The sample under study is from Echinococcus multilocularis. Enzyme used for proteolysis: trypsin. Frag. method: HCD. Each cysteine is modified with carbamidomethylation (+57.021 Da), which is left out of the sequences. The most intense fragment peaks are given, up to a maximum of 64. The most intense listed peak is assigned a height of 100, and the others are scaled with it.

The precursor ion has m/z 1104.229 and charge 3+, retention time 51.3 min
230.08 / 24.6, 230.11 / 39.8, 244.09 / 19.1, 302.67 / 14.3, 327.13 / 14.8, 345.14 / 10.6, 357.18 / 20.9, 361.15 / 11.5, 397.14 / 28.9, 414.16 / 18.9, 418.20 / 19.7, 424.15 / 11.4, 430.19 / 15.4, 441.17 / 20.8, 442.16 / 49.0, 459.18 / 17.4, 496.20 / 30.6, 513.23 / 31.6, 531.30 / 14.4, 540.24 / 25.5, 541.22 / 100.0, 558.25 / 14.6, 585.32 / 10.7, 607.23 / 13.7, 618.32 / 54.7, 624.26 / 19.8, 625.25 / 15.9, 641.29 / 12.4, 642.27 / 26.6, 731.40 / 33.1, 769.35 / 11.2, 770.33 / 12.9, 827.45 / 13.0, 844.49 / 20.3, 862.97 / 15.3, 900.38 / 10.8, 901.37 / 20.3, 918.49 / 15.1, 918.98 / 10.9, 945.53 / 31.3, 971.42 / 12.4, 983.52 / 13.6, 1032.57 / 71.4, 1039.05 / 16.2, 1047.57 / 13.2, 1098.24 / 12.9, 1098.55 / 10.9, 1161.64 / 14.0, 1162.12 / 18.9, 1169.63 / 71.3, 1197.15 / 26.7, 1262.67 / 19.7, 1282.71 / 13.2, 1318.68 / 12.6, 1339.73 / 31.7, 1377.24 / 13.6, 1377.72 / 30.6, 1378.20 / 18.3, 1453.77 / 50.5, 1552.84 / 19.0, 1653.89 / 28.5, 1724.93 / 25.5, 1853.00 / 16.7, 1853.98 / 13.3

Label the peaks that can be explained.
ion	m/z
int(DN)	230.08
b2	230.11
int(DQ)	244.09
b3-H2O	327.13
b3	345.14
int(IDQ)	357.18
int(TQM)	361.15
y3	418.20
int(TDNV)	430.19
b4-H2O	441.17
b4-NH3	442.16
b4	459.18
y4	531.30
b5-H2O	540.24
b5-NH3	541.22
b5	558.25
y10^2	585.32
y5	618.32
b6-H2O	641.29
b6-NH3	642.27
y6	731.40
b7-H2O	769.35
b7-NH3	770.33
y15^2	827.45
y7	844.49
y16^2	862.97
b8-H2O	900.38
b8-NH3	901.37
y17-NH3^2	918.49
y8	945.53
b9-H2O	971.42
y9	1032.57
y19-NH3^2	1039.05
y19^2	1047.57
parent-NH3^3	1098.55
y21^2	1161.64
y10	1169.63
y22^2	1197.15
y23^2	1262.67
y11	1282.71
y12	1339.73
y13	1453.77
y14	1552.84
y15	1653.89
y16	1724.93
y17	1853.00

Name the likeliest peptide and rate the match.
1. QTDNVTQMAIDQLQATVNGLHSTLLSLNER, probability 0.99

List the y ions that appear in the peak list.
y3, y4, y5, y6, y7, y8, y9, y10, y11, y12, y13, y14, y15, y16, y17, y19, y21, y22 and y23.

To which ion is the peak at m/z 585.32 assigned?
The peak at m/z 585.32 comes from y10^2, that is, the last 10 residues (HSTLLSLNER), charge 2+.

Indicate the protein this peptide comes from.
Sj ts4 protein (EmuJ_000393000, A0A068XWY5), residues 237 to 266.

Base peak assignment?
The peak at m/z 541.22 is assigned to b5-NH3, which represents the first 5 residues (QTDNV), charge 1+ after loss of ammonia.